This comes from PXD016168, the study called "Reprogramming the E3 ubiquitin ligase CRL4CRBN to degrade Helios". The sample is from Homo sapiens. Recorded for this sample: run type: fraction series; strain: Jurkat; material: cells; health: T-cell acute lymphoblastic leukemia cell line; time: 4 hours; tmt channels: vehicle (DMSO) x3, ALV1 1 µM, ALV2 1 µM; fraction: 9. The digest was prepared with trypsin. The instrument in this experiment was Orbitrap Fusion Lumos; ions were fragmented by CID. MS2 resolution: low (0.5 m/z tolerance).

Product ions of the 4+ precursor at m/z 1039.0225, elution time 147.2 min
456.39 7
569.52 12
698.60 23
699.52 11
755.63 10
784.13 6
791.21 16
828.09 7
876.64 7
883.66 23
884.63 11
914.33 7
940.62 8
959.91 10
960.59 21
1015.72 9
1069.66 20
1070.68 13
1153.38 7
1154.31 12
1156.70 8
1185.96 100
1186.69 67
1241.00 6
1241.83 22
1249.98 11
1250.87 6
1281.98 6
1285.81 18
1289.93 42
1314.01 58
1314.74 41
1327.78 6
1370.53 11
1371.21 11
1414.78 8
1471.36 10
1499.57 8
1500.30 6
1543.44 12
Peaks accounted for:
y21++: 1185.96
y21+++: 791.21
y22++: 1249.98
y24++: 1314.01
y25++: 1370.53
y29++: 1499.57
b2+: 456.39
b3+: 569.52
b4+: 698.60
b5+: 755.63
b6+: 883.66
b7+: 940.62
b8+: 1069.66
b9+: 1156.70
b12+: 1327.78
b13+: 1414.78
b4+ iso1: 699.52
b6+ iso1: 884.63
b8+ iso1: 1070.68
Peptide: [TMT6plex]-LLLEGQGESGGGSLGAQPLLQPSHYGQSGISMSHM[Oxidation]DLR
Estimated probability: 45%
Alternative assignments: [TMT6plex]-LLLEGQGESGGGSLGAQPLLQPSHYGQSGISM[Oxidation]SHMDLR (40%)
Organism: Homo sapiens | Neutral mass: 4152.061 Da